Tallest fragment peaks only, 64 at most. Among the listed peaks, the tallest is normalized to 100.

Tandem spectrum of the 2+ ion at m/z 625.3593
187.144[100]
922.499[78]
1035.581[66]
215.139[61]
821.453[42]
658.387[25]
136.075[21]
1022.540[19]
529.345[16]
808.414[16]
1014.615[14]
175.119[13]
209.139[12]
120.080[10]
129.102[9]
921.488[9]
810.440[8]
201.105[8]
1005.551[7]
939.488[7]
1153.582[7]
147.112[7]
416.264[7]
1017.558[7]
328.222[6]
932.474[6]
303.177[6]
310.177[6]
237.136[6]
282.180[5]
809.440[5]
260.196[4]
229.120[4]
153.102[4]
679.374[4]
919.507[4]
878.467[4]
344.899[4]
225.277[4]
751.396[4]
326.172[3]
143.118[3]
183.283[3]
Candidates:
- TLLTYELLQR: 99%
PTMs: none
Chemical formula: C57H96N14O17
Bond coverage: 8 of 9
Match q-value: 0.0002
Cleavage: one end was not made by the enzyme
Assignments: [(175.119, "y1"), (303.177, "y2"), (416.264, "y3"), (529.345, "y4"), (658.387, "y5"), (821.453, "y6"), (922.499, "y7"), (1035.581, "y8"), (215.139, "b2"), (328.222, "b3"), (187.144, "a2"), (136.075, "immonium Y")]

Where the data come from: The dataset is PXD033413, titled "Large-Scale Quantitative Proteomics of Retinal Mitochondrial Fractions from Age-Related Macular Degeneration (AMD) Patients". Material from Homo sapiens was analysed. Experimental condition: material: retinal pigment epithelium, organelle-enriched fraction; clinical group: early AMD (Minnesota Grading System stage 2). Digestion of the proteins employed trypsin. Instrument used: Orbitrap Fusion Lumos.